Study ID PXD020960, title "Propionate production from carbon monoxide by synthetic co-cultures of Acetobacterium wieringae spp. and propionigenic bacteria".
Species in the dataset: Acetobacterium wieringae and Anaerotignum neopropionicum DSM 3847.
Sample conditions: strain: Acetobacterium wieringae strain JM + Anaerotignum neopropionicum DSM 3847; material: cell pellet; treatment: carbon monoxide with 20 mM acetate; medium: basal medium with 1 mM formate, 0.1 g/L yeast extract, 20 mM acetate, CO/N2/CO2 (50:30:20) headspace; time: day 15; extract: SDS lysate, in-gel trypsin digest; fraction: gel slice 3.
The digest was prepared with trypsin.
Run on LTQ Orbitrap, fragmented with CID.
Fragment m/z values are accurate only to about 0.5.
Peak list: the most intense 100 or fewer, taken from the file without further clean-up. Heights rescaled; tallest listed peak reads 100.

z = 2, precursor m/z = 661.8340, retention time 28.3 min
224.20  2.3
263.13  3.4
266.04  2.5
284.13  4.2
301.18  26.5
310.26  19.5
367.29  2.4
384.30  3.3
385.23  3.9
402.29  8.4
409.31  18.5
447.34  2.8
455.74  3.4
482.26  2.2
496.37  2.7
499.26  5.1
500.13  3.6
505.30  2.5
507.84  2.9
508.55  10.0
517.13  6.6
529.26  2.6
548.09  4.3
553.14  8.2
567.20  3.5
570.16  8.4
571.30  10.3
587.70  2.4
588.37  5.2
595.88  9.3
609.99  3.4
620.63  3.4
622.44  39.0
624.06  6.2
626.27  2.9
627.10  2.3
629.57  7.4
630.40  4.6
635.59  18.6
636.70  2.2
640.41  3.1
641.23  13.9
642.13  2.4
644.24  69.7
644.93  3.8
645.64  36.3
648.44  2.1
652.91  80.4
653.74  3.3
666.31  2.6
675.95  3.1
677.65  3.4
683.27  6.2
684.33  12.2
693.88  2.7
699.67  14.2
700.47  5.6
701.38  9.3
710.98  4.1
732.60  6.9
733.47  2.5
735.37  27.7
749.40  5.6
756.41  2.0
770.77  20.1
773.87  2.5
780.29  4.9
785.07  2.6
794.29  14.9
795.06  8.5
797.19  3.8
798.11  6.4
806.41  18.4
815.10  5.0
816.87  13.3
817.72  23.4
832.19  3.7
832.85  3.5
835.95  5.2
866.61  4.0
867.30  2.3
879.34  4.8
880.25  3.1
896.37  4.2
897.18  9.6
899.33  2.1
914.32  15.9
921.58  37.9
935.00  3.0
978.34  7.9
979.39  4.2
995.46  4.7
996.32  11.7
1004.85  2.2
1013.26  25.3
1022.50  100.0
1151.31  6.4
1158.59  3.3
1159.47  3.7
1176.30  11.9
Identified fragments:
y9: 1022.50
precursor-H2O^2: 652.91
y5: 622.44
y8: 921.58
y6: 735.37
b3: 301.18
b10: 1013.26
y2: 310.26
y3: 409.31
y7: 806.41
b9: 914.32
b7-NH3: 684.33
b6-NH3: 571.30
y4: 508.55
y11-H2O^2: 595.88
b7: 701.38
b4: 402.29
b6-H2O: 570.16
b5: 517.13
b7-H2O: 683.27
b6: 588.37
b5-H2O: 499.26
b10-H2O: 995.46
b3-NH3: 284.13
b9-H2O: 896.37
b4-NH3: 385.23
b11-NH3: 1159.47
b4-H2O: 384.30
b11-H2O: 1158.59
Suggested sequence: NGETDALNVVYK
Confidence: confident
Other candidates: none in contention
Modifications: none
Monoisotopic mass: 1321.6514 Da
Precursor error: +1.6 ppm
Cleavages seen: 8 of 11
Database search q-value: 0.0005
Source protein: Ribosome hibernation promoting factor (yvyD, A0A136WIR5)
Position in protein: 157-168
Species: Anaerotignum neopropionicum
Order taken from the database: N1-E3, Y11-K12